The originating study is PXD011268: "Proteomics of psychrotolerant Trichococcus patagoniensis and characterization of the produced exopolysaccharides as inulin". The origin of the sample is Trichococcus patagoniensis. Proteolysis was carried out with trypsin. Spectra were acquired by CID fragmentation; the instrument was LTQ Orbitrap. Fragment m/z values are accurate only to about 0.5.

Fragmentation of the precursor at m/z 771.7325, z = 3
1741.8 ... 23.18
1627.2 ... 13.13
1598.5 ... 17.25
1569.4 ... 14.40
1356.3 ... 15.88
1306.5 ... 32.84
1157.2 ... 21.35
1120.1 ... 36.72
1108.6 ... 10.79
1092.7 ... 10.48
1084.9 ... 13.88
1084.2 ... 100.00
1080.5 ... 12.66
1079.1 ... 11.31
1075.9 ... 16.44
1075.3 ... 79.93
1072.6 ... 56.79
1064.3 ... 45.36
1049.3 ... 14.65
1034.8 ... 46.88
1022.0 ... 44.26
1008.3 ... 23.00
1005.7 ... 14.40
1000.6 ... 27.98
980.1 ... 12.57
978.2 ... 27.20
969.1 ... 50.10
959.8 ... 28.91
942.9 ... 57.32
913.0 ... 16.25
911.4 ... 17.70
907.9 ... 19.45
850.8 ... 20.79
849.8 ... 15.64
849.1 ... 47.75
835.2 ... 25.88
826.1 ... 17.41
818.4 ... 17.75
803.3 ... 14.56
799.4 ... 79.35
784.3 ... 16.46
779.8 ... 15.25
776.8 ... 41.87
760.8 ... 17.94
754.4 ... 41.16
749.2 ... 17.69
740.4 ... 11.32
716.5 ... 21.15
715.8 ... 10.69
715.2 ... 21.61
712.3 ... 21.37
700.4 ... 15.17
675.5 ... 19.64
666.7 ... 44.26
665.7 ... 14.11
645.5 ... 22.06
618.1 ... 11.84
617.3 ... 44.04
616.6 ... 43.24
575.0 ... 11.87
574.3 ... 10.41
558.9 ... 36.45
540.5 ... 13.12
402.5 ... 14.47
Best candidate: VATYDLKPEMSAYEVGEALVK
Confidence: very strong, 99%
Could also be: none
Elemental formula: C104H165N23O34S; Mass error: +6.3 ppm; Matched intensity: 27%; Bond coverage: 9 of 20; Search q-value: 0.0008; Protein: 2,3-bisphosphoglycerate-independent phosphoglycerate mutase (gpmI, A0A2T5IN72); Location: 363-383; Taxon: Trichococcus patagoniensis; Stretches of unproven order: V1-T3, Y4-L6, K7-A12, Y13-E14, G16-E17
Peak identities:
| m/z | ion |
|---|---|
| 715.2 | y7 or y19 3+ |
| 826.1 | y15 2+ |
| 849.1 | b15 2+ |
| 942.9 | b17 2+ |
| 969.1 | b18-H2O 2+ |
| 978.2 | b18 2+ |
| 1022.0 | y18 2+ |
| 1034.8 | b19 2+ |
| 1084.2 | b20 2+ |
| 1306.5 | b12 |
| 1598.5 | b14 |